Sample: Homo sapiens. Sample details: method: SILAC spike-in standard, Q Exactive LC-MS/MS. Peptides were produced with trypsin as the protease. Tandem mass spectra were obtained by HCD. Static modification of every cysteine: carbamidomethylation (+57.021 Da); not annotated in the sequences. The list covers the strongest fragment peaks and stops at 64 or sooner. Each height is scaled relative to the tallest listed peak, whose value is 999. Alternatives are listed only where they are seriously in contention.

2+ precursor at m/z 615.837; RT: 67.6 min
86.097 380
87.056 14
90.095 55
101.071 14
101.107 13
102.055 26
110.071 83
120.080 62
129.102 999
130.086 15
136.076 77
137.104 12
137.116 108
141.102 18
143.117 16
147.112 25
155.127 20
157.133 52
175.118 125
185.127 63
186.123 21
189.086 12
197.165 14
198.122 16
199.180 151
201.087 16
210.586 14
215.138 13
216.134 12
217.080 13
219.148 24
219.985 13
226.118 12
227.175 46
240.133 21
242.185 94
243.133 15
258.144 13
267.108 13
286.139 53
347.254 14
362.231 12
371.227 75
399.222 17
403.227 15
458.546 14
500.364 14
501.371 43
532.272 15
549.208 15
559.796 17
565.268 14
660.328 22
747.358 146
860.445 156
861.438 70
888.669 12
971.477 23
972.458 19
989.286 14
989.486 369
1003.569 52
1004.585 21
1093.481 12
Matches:
1. IKELSQEVER: confident, 99%
Modifications: none
Elemental formula: C52H91N15O19
Theoretical neutral mass: 1229.6616 Da
Matched intensity: 38%
Protein match: Filamin A-interacting protein 1-like (FILIP1L, Q4L180)
Position in protein: 625-634
Residues whose order the peaks leave open: I1-K2, V8-E9
Ion assignments: 86.097 = L/I immonium | 101.071 = Q immonium | 101.107 = K immonium | 102.055 = E immonium | 175.118 = y1 | 242.185 = b2 | 371.227 = b3 | 403.227 = y3 | 532.272 = y4 | 660.328 = y5 | 747.358 = y6 | 860.445 = y7 | 971.477 = y8-H2O | 972.458 = y8-NH3 | 989.486 = y8